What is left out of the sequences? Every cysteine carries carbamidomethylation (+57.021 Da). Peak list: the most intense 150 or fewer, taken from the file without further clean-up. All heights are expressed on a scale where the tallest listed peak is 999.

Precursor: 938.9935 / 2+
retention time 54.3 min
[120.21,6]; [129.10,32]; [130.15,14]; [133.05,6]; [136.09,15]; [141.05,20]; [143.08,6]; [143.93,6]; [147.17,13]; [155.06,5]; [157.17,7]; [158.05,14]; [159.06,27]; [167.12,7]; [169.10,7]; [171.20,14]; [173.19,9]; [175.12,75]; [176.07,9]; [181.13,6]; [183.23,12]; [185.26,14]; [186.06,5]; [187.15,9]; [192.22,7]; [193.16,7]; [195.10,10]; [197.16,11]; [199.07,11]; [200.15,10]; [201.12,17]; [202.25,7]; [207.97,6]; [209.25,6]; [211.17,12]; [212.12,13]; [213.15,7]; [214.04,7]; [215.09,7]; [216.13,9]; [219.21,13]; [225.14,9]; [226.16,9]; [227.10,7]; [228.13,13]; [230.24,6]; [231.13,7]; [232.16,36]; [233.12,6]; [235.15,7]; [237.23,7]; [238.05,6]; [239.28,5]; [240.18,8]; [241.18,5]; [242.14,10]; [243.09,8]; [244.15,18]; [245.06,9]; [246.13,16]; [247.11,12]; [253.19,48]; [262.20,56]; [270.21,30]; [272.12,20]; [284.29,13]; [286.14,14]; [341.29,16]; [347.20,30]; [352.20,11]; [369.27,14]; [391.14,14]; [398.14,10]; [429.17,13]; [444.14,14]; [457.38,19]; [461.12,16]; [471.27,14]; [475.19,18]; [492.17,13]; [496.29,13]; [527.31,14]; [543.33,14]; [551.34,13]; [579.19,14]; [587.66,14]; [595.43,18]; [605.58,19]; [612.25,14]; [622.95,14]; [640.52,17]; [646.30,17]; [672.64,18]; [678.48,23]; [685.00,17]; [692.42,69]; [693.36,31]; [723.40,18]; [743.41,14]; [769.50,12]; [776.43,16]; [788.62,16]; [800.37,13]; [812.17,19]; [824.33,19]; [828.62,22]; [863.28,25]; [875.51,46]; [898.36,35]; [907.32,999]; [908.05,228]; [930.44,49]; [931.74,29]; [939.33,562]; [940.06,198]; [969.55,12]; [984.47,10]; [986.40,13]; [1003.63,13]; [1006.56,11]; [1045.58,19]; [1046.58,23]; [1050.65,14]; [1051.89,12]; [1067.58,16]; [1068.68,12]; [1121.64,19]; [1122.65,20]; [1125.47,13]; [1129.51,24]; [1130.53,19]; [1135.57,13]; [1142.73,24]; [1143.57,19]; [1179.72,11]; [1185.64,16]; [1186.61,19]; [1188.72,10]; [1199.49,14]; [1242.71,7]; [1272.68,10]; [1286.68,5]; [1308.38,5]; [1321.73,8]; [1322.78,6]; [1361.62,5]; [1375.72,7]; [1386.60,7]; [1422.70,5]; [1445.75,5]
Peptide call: LRVPLVSSAM[Oxidation]DTVTESR
Confidence in the match: 99%
Monoisotopic mass: 1875.9724 Da
Precursor mass error: +0.0 ppm
Cleavages seen: 5 of 16
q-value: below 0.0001
Species: Mycolicibacterium smegmatis
Residues whose order the peaks leave open: L1-R2, V3-V6, S7-D11, T12-E15
Peak assignments:
- y(1), 175.12
- b(2)-NH3, 253.19
- y(2), 262.20
- b(2), 270.21
- b(6), 678.48
- y(6), 692.42
- y(6)+i, 693.36

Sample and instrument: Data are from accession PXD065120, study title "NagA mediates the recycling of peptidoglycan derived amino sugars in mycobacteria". Sample source (organism): Mycolicibacterium smegmatis. Digestion protease: trypsin. The instrument was Orbitrap Fusion. Fragment masses are of low resolution, good to about 0.5 m/z.